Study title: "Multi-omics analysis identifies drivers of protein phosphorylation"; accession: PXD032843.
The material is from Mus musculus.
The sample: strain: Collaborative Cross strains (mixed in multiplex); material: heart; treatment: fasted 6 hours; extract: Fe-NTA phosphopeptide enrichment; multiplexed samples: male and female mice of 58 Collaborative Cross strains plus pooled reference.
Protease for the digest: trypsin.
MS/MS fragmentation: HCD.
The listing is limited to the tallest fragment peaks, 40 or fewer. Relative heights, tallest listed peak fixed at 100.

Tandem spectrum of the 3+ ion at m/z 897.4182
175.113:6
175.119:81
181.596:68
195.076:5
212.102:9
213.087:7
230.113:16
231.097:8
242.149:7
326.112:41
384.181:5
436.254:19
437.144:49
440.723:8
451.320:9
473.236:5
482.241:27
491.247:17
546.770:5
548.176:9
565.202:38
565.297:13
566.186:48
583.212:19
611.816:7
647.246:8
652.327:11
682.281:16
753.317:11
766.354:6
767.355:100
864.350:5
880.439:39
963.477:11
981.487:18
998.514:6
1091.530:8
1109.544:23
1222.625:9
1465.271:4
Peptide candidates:
#1 [TMTpro]-MESDLTQLQTEVEEAVQEC[Trioxidation]R | 90%
Monoisotopic mass: 2689.2383 Da; Precursor mass error: -2.1 ppm; Share of listed intensity explained: 76%; Neutral mass: 2689.233 Da; Residues whose order the peaks leave open: Q9-E14, Q17-E18
Annotation:
y1	175.12
int. TQ-H2O	212.10
int. TE-H2O	213.09
int. TQ	230.11
int. TE	231.10
int. QL	242.15
y2	326.11
b1	436.25
y3-H2O	437.14
y4-H2O	565.20
b2	565.30
y4-NH3	566.19
y4	583.21
b3	652.33
y5	682.28
y6	753.32
b4	767.36
y7-H2O	864.35
b5	880.44
b6-H2O	963.48
b6	981.49
b7-H2O	1091.53
b7	1109.54
b8	1222.63